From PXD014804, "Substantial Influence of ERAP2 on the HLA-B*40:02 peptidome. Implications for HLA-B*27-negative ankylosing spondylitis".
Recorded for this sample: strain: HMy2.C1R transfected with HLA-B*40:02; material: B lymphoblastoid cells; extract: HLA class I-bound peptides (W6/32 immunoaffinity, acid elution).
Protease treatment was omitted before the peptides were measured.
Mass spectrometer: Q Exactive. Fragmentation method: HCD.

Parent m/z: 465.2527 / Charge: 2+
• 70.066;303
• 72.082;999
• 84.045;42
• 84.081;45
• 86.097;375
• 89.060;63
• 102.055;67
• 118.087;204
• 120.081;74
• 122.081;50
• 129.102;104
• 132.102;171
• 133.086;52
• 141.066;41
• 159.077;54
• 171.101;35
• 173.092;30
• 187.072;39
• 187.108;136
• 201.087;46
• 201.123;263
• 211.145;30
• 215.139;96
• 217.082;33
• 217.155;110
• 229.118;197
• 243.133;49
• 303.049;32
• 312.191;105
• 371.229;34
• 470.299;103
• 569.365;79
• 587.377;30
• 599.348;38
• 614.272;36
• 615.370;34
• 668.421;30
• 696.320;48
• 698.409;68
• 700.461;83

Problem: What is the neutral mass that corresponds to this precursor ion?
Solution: Applying (m/z − 1.00728) × 2 yields 928.491 Da.

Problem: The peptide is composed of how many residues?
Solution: 9 residues long.

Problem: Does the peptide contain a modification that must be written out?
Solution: No, none to report.

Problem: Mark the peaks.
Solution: {"118.087": "y1 +V", "217.155": "y2 +V", "615.370": "y6", "201.087": "b2 +AE", "614.272": "b6", "696.320": "b7-NH3", "173.092": "a2", "215.139": "EL-CO internal", "243.133": "EL internal", "72.082": "Imm-V", "84.045": "Imm-E-H2O", "86.097": "Imm-L/I", "102.055": "Imm-E"}

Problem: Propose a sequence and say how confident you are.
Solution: AENELGVVV (95%)